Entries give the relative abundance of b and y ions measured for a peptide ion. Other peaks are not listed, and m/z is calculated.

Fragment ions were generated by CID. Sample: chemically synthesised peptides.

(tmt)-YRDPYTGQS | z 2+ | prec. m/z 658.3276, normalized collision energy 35
234.108 20 y2+
392.178 70 y4+
393.234 50 b1+
462.215 50 y8++
513.266 110 b6++
541.777 180 b7++
549.335 100 b2+
555.241 10 y5+
605.806 999 b8++
652.294 310 y6+
664.362 490 b3+
767.321 20 y7+
923.422 20 y8+
924.478 70 b5+
1025.525 30 b6+
1082.547 40 b7+

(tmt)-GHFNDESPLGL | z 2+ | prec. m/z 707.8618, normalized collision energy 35
302.207 20 y3+
399.260 470 y4+
400.698 110 b5++
424.251 40 b2+
465.219 40 b6++
486.292 140 y5+
508.735 300 b7++
557.262 460 b8++
571.319 60 b3+
613.804 969 b9++
615.335 30 y6+
642.315 739 b10++
685.362 150 b4+
800.389 130 b5+
844.405 20 y8+
929.431 290 b6+
991.473 20 y9+
1016.464 999 b7+

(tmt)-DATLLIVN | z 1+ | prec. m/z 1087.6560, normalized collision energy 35
345.213 20 y3+
416.234 20 b2+
517.282 80 b3+
630.366 220 b4+
743.466 609 y7+
856.534 999 b6+
955.603 959 b7+

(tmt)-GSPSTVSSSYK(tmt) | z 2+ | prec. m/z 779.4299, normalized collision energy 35
287.192 150 b1+
374.224 490 b2+
376.276 529 y1+
450.255 50 y6++
471.276 40 b3+
500.779 100 y7++
539.339 300 y2+
544.295 40 y8++
558.308 200 b4+
626.371 290 y3+
636.338 80 y10++
659.356 659 b5+
713.403 839 y4+
758.425 889 b6+
800.435 879 y5+
845.457 350 b7+
899.504 310 y6+
932.489 160 b8+
1000.551 220 y7+
1019.521 200 b9+
1087.583 150 y8+
1182.584 230 b10+
1184.636 999 y9+
1271.668 120 y10+

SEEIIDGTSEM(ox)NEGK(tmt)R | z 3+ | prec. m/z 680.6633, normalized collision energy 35
217.082 49 b2+
346.124 146 b3+
359.724 12 y4++
416.746 12 y5++
459.209 268 b4+
490.263 61 y6++
532.377 134 y2+
554.785 134 y7++
572.293 207 b5+
589.398 37 y3+
598.301 280 y8++
648.824 901 y9++
687.320 37 b6+
734.849 999 y11++
744.341 37 b7+
791.391 853 y12++
832.484 24 y5+
845.389 49 b8+
847.933 207 y13++
912.454 171 y14++
932.421 73 b9+
933.435 85 b15++
979.519 37 y6+
1061.463 12 b10+

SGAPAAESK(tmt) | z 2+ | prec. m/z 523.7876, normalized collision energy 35
313.151 20 b4+
376.276 80 y1+
384.188 40 b5+
416.242 999 y6++
451.761 100 y7++
455.225 100 b6+
463.308 170 y2+
480.272 10 y8++
584.267 90 b7+
592.350 150 y3+
663.387 60 y4+
671.299 50 b8+
734.425 20 y5+
831.477 30 y6+

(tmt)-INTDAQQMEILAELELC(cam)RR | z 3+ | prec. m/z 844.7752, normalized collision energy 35
302.671 97 y4++
331.220 37 y2+
343.254 110 b1+
423.734 219 y6++
457.297 110 b2+
491.251 61 y3+
523.774 37 y8++
558.345 85 b3+
580.316 37 y9++
604.335 37 y4+
636.858 207 y10++
673.372 500 b4+
701.380 61 y11++
733.377 12 y5+
744.409 219 b5+
766.900 73 y12++
830.929 353 y13++
872.468 207 b6+
894.958 73 y14++
930.477 999 y15++
975.504 61 y7+
987.990 110 y16++
1000.526 183 b7+
1038.514 171 y17++
1046.541 122 y8+
1095.536 707 y18++
1131.567 61 b8+
1159.625 73 y9+
1179.603 305 b18++
1260.609 146 b9+
1373.693 85 b10+
1486.777 24 b11+
1532.792 85 y12+
1686.857 24 b13+

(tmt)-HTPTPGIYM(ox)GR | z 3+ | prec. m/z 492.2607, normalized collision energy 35
175.119 40 y1+
234.642 10 b2++
271.623 10 y4++
328.165 10 y5++
333.692 190 b4++
367.229 30 b1+
379.176 30 y3+
405.202 999 y7++
410.729 60 b6++
455.726 10 y8++
467.271 90 b7++
468.277 120 b2+
504.253 20 y9++
542.239 120 y4+
548.803 20 b8++
554.776 30 y10++
565.330 10 b3+
622.321 30 b9++
650.831 80 b10++
655.323 30 y5+
666.377 310 b4+
712.345 70 y6+
809.397 200 y7+

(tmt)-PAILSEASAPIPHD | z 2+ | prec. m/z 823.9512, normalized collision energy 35
271.104 80 y2+
368.156 719 y3+
368.685 80 y7++
398.260 50 b2+
481.241 30 y4+
511.344 110 b3+
512.241 40 y10++
568.783 20 y11++
578.293 290 y5+
624.428 150 b4+
625.325 50 y12++
649.330 80 y6+
660.843 20 y13++
711.460 110 b5+
736.362 60 y7+
757.432 899 b13++
807.400 130 y8+
840.503 150 b6+
911.540 210 b7+
936.442 20 y9+
998.572 230 b8+
1023.474 70 y10+
1069.609 619 b9+
1136.558 70 y11+
1166.662 90 b10+
1249.642 20 y12+
1279.746 999 b11+

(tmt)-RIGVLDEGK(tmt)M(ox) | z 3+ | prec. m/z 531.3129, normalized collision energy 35
442.282 999 b6++
499.355 357 b2+
506.803 143 b7++
580.333 71 y3+
709.375 285 y4+
713.943 143 b9++